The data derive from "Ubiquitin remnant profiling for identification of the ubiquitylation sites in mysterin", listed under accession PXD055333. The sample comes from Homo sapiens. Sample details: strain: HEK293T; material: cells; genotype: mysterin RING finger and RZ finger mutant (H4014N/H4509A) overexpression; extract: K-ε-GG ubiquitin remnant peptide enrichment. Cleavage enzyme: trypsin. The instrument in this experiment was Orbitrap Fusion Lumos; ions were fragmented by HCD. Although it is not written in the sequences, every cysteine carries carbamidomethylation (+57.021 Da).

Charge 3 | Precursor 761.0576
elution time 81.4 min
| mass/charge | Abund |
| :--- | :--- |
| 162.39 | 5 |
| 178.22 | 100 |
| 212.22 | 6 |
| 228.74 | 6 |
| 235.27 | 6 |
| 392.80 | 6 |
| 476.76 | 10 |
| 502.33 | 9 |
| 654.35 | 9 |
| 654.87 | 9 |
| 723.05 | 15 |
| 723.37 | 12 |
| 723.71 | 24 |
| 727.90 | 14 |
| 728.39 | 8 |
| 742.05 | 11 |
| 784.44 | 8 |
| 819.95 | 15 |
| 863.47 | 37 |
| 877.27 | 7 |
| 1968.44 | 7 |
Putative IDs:
1. (pyro)-QDSK(gg)SALFLLEHQADINVR (confidence 0.90)
Modifications: cyclisation to pyroglutamate on the N-terminus and a diglycine remnant of ubiquitin on K4 | Error: +0.5 ppm | Matched intensity: 29% | Bonds covered: 6 of 18 | Organism: Homo sapiens | Residues whose order the peaks leave open: Q1-K4, L9-E11, H12-R19
Annotated peaks: 863.47 = y15²⁺; 819.95 = y14²⁺; 727.90 = y12²⁺; 476.76 = y8²⁺; 654.35 = y11²⁺; 784.44 = y13²⁺